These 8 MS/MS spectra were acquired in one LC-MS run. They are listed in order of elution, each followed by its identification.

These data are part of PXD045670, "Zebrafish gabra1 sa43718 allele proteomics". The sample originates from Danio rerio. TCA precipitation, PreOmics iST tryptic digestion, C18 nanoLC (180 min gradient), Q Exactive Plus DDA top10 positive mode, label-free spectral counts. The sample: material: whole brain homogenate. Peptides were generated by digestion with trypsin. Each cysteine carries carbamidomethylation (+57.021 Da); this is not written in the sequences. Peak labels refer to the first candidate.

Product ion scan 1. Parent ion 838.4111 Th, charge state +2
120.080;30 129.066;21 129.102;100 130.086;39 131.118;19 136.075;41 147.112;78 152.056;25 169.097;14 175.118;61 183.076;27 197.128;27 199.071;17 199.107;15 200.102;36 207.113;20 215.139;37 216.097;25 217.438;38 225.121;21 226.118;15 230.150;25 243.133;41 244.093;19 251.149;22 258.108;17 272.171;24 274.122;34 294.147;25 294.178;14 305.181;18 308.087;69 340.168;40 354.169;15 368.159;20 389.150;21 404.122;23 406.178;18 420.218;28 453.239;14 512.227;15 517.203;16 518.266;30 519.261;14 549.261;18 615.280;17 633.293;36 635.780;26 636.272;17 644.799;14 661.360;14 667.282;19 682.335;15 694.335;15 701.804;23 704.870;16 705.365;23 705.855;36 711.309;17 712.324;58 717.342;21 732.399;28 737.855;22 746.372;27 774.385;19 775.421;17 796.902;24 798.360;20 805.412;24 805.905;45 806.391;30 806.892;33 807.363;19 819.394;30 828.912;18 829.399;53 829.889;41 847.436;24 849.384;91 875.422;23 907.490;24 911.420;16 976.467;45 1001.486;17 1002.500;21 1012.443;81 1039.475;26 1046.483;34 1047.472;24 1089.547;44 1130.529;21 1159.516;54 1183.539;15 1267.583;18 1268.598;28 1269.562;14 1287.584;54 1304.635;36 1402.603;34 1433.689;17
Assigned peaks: {"147.112": "y1 +K", "305.181": "y3 +AS", "661.360": "y6 +RAE", "732.399": "y7 +A", "847.436": "y8 +D", "976.467": "y9 +E", "1089.547": "y10 +L", "1304.635": "y12 +SQ", "1433.689": "y13 +E", "717.342": "y13^2", "243.133": "b2 +EL", "829.399": "b7", "129.102": "y1-H2O", "130.086": "y1-NH3", "225.121": "b2-H2O", "354.169": "b3-H2O", "682.335": "b6-H2O", "215.139": "a2", "829.889": "parent-NH3^2"}
Ranked matches: {"ELESQLEDARAEASK": "99%"}
Molecular formula: C68H114N20O29; Precursor mass error: +0.9 ppm

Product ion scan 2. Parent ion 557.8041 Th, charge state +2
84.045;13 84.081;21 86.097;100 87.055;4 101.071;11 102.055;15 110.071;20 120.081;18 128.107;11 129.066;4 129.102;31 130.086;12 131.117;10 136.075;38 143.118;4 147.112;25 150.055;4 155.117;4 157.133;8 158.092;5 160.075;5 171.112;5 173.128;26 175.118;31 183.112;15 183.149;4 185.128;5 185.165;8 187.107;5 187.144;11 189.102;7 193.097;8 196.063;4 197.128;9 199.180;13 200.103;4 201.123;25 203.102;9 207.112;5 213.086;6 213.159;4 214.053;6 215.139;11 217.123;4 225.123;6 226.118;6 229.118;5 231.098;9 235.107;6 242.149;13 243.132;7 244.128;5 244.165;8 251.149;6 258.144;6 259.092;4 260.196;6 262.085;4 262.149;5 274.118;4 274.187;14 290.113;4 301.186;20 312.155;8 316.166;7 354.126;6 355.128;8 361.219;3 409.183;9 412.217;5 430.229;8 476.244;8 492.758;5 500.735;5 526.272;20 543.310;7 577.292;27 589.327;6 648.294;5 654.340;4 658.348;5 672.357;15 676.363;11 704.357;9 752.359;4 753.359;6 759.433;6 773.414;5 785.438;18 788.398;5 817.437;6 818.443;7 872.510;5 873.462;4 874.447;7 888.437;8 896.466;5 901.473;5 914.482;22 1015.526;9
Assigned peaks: {"147.112": "y1 +K", "244.165": "y2 +P", "301.186": "y3 +G", "430.229": "y4 +E", "543.310": "y5 +L", "672.357": "y6 +E", "785.438": "y7 +I", "914.482": "y8 +E", "1015.526": "y9 +T", "201.123": "b2 +VT", "129.102": "y1-H2O", "130.086": "y1-NH3", "412.217": "y4-H2O", "654.340": "y6-H2O", "896.466": "y8-H2O", "183.112": "b2-H2O", "312.155": "b3-H2O", "173.128": "a2", "84.045": "E-H2O immonium", "84.081": "K-NH3 immonium", "86.097": "L/I immonium", "102.055": "E immonium"}
Ranked matches: {"VTEIELEGPK": "99%"}
Molecular formula: C49H83N11O18; Precursor mass error: +1.7 ppm
Probably mixed in: M[Oxidation]M[Oxidation]LDDIVSR, charge 2, m/z 556.26; its peaks: y1 175.118, y2 262.149, y3 361.219, y5 589.327, y6 704.357, y7 817.437

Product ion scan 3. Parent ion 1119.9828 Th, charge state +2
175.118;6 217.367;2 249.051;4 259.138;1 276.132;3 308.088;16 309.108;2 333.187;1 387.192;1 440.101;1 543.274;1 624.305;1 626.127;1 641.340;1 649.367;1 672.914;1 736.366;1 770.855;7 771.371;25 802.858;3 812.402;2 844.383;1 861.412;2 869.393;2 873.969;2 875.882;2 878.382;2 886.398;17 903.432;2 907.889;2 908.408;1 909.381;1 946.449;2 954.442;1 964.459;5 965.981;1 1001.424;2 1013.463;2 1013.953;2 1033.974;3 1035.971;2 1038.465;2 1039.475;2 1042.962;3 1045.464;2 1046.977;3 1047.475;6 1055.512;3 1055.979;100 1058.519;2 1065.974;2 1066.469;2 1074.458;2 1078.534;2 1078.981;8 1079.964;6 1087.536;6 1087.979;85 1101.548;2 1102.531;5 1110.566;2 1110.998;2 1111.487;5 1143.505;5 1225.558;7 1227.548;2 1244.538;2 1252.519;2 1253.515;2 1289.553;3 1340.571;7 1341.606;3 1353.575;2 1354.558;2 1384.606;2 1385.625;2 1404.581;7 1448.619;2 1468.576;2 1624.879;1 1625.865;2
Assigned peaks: {"175.118": "y1 +R", "333.187": "y3 +GT", "624.305": "y5 +YQ", "771.371": "y6 +F", "886.398": "y7 +D", "1001.424": "y8 +D", "1143.505": "y10 +AA", "1244.538": "y11 +T", "1448.619": "y13 +GM[Oxidation]", "802.858": "y14^2 +R", "276.132": "b2 +FQ", "1353.575": "b12", "1468.576": "b13 +D", "259.138": "y2-NH3", "869.393": "y7-NH3", "1384.606": "y13-CH4SO", "770.855": "y14-CH4SO^2", "1289.553": "b12-CH4SO", "1404.581": "b13-CH4SO", "1087.979": "parent-CH4SO^2"}
Ranked matches: {"FQM[Oxidation]PDRGM[Oxidation]TAADDFYQGTR": "99%"}
Molecular formula: C94H139N27O33S2; Precursor mass error: +1.8 ppm

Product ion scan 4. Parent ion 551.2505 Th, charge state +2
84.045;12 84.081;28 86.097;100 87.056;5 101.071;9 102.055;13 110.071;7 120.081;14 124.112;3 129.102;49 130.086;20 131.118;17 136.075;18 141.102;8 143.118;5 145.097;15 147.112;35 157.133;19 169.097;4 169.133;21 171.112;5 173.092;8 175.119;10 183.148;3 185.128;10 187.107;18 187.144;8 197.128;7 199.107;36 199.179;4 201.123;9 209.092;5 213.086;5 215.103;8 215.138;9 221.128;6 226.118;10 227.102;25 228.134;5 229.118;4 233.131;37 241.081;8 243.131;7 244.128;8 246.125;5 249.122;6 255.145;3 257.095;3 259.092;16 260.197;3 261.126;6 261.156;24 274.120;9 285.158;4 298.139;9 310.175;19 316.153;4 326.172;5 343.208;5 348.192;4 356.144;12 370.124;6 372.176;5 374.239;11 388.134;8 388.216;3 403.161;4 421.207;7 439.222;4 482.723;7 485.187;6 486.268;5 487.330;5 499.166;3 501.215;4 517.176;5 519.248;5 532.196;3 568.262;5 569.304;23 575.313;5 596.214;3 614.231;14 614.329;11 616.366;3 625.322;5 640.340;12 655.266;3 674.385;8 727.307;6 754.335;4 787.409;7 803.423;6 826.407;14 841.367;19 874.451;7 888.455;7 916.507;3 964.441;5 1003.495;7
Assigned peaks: {"147.112": "y1 +K", "310.175": "y2 +Y", "439.222": "y3 +E", "568.262": "y4 +E", "754.335": "y5 +W", "841.367": "y6 +S", "261.126": "b2 +M[Oxidation]I", "129.102": "y1-H2O", "130.086": "y1-NH3", "421.207": "y3-H2O", "197.128": "b2-CH4SO", "233.131": "a2", "519.248": "parent-CH4SO^2", "403.161": "int(SWE)", "84.045": "E-H2O immonium", "84.081": "K-NH3 immonium", "86.097": "L/I immonium", "102.055": "E immonium", "136.075": "Y immonium"}
Ranked matches: {"M[Oxidation]ISWEEYK": "99%"}
Molecular formula: C50H72N10O16S; Precursor mass error: +1.5 ppm
Probably mixed in: DVTFAPEAPR, charge 2, m/z 551.78; its peaks: y1 175.119, b2 215.103, y3 343.208, y5 569.304, y6 640.340, y7 787.409, y8 888.455

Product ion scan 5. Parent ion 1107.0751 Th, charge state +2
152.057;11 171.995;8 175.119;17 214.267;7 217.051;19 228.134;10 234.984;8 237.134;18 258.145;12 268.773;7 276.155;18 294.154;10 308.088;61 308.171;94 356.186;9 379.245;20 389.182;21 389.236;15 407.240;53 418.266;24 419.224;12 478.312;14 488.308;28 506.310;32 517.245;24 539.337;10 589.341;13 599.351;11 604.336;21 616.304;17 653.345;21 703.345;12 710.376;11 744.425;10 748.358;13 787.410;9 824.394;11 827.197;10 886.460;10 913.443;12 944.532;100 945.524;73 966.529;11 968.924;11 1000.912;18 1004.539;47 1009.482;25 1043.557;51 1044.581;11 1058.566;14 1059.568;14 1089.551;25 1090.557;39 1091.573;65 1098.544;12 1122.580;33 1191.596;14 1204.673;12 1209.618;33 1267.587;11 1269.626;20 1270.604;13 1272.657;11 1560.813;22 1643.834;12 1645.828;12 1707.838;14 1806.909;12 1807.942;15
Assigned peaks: {"276.155": "y2 +EK", "389.236": "y3 +I", "488.308": "y4 +V", "744.425": "y6 +QQ", "1004.539": "y8 +PY", "1091.573": "y9 +S", "1204.673": "y10 +I", "1560.813": "y14", "1707.838": "y15 +M[Oxidation]", "1806.909": "y16 +V", "308.171": "b3 +LGH", "407.240": "b4 +V", "506.310": "b5 +V", "653.345": "b6 +M[Oxidation]", "710.376": "b7 +G", "824.394": "b8 +N", "1009.482": "b10 +NA", "1122.580": "b11 +I", "1209.618": "b12 +S", "258.145": "y2-H2O", "1643.834": "y15-CH4SO", "589.341": "b6-CH4SO", "1191.596": "b12-H2O", "379.245": "a4", "478.312": "a5", "1098.544": "parent-NH3^2", "228.134": "int(QV)", "237.134": "int(HV)", "294.154": "int(GHV)", "389.182": "int(PYQ)"}
Ranked matches: {"LGHVVM[Oxidation]GNNAISPYQQVIEK": "99%"}
Molecular formula: C97H157N27O30S; Precursor mass error: +2.1 ppm

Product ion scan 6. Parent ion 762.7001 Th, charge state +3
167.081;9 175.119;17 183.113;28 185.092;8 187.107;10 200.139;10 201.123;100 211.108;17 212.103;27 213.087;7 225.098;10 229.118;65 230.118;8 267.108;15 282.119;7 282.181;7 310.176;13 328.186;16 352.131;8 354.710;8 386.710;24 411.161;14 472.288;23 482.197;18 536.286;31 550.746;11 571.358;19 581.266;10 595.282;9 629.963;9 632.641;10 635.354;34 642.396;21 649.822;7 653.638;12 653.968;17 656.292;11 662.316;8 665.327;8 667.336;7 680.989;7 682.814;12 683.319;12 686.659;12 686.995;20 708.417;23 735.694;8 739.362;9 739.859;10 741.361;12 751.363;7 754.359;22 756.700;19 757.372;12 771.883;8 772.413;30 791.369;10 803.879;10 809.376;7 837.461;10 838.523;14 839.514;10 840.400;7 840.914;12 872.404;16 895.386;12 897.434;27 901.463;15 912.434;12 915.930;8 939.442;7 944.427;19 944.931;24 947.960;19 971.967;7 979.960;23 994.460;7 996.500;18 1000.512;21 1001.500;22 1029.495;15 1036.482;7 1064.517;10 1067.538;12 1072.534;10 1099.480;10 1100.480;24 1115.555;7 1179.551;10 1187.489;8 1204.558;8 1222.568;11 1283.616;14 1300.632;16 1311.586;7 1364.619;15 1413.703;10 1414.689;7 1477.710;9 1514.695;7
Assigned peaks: {"175.119": "y1 +R", "536.286": "y4 +TM[Oxidation]L", "635.354": "y5 +V", "772.413": "y6 +H", "386.710": "y6^2", "901.463": "y7 +E", "1064.517": "y8 +Y", "1179.551": "y9 +D", "1364.619": "y11 +GQ", "682.814": "y11^2", "1477.710": "y12 +L", "739.362": "y12^2", "803.879": "y13^2 +E", "872.404": "y14^2 +H", "915.930": "y15^2 +S", "944.427": "y16^2 +G", "979.960": "y17^2 +A", "653.638": "y17^3", "1029.495": "y18^2 +V", "686.659": "y18^3", "229.118": "b2 +EV", "328.186": "b3 +V", "809.376": "b8", "1222.568": "b12", "1514.695": "b14 +YE", "472.288": "y4-CH4SO", "571.358": "y5-CH4SO", "708.417": "y6-CH4SO", "354.710": "y6-CH4SO^2", "837.461": "y7-CH4SO", "1115.555": "y9-CH4SO", "581.266": "y9-H2O^2", "1300.632": "y11-CH4SO", "1413.703": "y12-CH4SO", "771.883": "y13-CH4SO^2", "912.434": "y16-CH4SO^2", "947.960": "y17-CH4SO^2", "211.108": "b2-H2O", "310.176": "b3-H2O", "662.316": "b7-H2O", "791.369": "b8-H2O", "1204.558": "b12-H2O", "201.123": "a2", "741.361": "parent-CH4SO^3", "756.700": "parent-H2O^3", "225.098": "int(SH)", "267.108": "int(HE)", "282.119": "int(GSH)", "411.161": "int(GSHE)", "653.968": "y17^3+i", "683.319": "y11^2+i", "686.995": "y18^3+i", "739.859": "y12^2+i", "944.931": "y16^2+i"}
Ranked matches: {"EVVAGSHELGQDYEHVTM[Oxidation]LR": "99%"}
Molecular formula: C97H152N28O34S; Precursor mass error: +1.7 ppm

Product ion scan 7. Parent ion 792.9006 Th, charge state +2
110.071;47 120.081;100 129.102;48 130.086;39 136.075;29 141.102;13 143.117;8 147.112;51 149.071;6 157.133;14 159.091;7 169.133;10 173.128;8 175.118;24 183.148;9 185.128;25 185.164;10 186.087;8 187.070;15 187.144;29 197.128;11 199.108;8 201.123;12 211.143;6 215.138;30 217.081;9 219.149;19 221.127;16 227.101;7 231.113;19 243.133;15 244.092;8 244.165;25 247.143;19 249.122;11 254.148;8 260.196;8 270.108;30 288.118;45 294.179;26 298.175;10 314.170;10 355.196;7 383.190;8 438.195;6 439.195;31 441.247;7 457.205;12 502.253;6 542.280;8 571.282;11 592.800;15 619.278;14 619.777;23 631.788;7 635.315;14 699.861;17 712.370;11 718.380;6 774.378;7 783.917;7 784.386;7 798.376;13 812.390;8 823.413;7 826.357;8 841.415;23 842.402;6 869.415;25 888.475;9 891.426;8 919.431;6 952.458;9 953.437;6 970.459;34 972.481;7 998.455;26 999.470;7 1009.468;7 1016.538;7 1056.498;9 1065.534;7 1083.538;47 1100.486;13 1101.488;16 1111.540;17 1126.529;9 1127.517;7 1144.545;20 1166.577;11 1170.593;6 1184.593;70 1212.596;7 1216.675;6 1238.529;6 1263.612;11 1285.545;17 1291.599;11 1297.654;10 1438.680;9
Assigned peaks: {"147.112": "y1 +K", "294.179": "y2 +F", "441.247": "y3 +F", "712.370": "y5 +RD", "841.415": "y6 +E", "970.459": "y7 +E", "1083.538": "y8 +L", "542.280": "y8^2", "1184.593": "y9 +T", "592.800": "y9^2", "1297.654": "y10 +L", "699.861": "y11^2 +T", "187.070": "b2 +AD", "288.118": "b3 +T", "502.253": "b5 +LT", "1144.545": "b10", "1291.599": "b11 +F", "1438.680": "b12 +F", "129.102": "y1-H2O", "130.086": "y1-NH3", "823.413": "y6-H2O", "952.458": "y7-H2O", "953.437": "y7-NH3", "1065.534": "y8-H2O", "1166.577": "y9-H2O", "270.108": "b3-H2O", "383.190": "b4-H2O", "1126.529": "b10-H2O", "1127.517": "b10-NH3", "1263.612": "a11", "784.386": "parent-NH3^2", "187.144": "int(TL-CO)", "197.128": "int(TL-H2O)", "215.138": "int(TL)", "217.081": "int(DT)", "243.133": "int(LE)", "120.081": "F immonium"}
Ranked matches: {"ADTLTLEERDFFK": "99%"}
Molecular formula: C71H109N17O24; Precursor mass error: +2.2 ppm

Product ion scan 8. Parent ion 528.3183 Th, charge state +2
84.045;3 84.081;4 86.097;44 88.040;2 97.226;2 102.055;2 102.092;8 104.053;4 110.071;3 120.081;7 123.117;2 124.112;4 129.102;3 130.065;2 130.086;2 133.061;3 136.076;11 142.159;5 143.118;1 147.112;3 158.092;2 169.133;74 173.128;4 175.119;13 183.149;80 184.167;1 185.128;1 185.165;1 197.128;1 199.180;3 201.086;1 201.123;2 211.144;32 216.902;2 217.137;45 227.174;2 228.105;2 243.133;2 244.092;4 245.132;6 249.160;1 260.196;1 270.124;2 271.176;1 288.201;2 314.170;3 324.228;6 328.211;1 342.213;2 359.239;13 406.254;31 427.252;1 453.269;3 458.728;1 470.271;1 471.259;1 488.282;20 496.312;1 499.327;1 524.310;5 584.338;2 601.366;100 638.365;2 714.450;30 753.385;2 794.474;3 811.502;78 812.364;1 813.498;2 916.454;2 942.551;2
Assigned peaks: {"175.119": "y1 +R", "288.201": "y2 +I", "359.239": "y3 +A", "488.282": "y4 +E", "601.366": "y5 +L", "714.450": "y6 +I", "811.502": "y7 +P", "406.254": "y7^2", "942.551": "y8 +M", "245.132": "b2 +LM", "158.092": "y1-NH3", "271.176": "y2-NH3", "342.213": "y3-NH3", "470.271": "y4-H2O", "471.259": "y4-NH3", "584.338": "y5-NH3", "794.474": "y7-NH3", "217.137": "a2", "183.149": "int(PI-CO)", "185.128": "int(AI)", "199.180": "int(IL-CO)", "201.086": "int(EA)", "211.144": "int(PI)", "227.174": "int(IL)", "243.133": "int(LE)", "314.170": "int(LEA)", "324.228": "int(PIL)", "427.252": "int(ILEA)", "453.269": "int(PILE)", "524.310": "int(PILEA)", "84.045": "E-H2O immonium", "86.097": "L/I immonium", "102.055": "E immonium", "104.053": "M immonium"}
Ranked matches: {"LMPILEAIR": "99%"}
Molecular formula: C48H86N12O12S; Precursor mass error: +1.1 ppm